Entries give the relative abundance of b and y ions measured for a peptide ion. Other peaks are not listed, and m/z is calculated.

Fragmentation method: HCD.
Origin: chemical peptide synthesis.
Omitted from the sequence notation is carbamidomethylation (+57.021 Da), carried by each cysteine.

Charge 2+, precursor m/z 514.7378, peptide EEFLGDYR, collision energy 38
175.119 10 "y1"
259.092 15 "b2"
338.182 100 "y2"
406.161 2 "b3"
453.209 3 "y3"
510.231 38 "y4"
519.245 2 "b4"
623.315 24 "y5"
770.383 21 "y6"

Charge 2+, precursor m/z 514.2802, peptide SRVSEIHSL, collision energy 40
110.071 100 "imm(H)"
132.102 4 "y1"
219.134 5 "y2"
244.140 3 "b2"
356.193 6 "y3"
405.217 9 "b7++"
430.241 3 "b4"
448.733 8 "b8++"
559.283 87 "b5"
672.367 50 "b6"
809.426 2 "b7"

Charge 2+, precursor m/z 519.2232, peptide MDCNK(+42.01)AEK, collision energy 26
147.113 15 "y1"
247.075 9 "b2"
276.155 7 "y2"
347.193 12 "y3"
396.189 4 "y6++"
407.105 7 "b3"
453.703 28 "y7++"
517.298 8 "y4"
521.148 2 "b4"
631.341 21 "y5"
691.254 2 "b5"
791.372 17 "y6"
891.333 7 "b7"
906.399 100 "y7"

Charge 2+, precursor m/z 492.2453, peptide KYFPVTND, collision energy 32
134.045 26 "y1"
248.088 48 "y2"
268.647 2 "b4++"
292.166 13 "b2"
349.135 33 "y3"
368.705 3 "b6++"
439.234 100 "b3"
536.287 52 "b4"
545.257 31 "y5"
635.355 64 "b5"
692.325 4 "y6"
736.403 21 "b6"
850.446 3 "b7"

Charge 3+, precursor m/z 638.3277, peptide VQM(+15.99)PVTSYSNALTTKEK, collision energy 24
147.113 2 "y1"
228.134 41 "b2"
375.170 15 "b3"
496.275 2 "y9++"
505.298 2 "y4"
571.291 2 "b5"
577.806 1 "y10++"
606.346 6 "y5"
621.322 3 "y11++"
671.846 8 "y12++"
672.339 5 "b6"
719.430 4 "y6"
721.380 3 "y13++"
769.907 100 "y14++"
790.467 2 "y7"
843.424 97 "y15++"
904.510 2 "y8"
907.454 3 "y16++"
991.542 2 "y9"
1241.637 1 "y11"
1342.685 3 "y12"

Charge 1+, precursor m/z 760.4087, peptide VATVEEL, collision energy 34
132.102 60 "y1"
171.113 11 "b2"
261.145 100 "y2"
371.229 70 "b4"
390.187 13 "y3"
500.271 38 "b5"
629.314 60 "b6"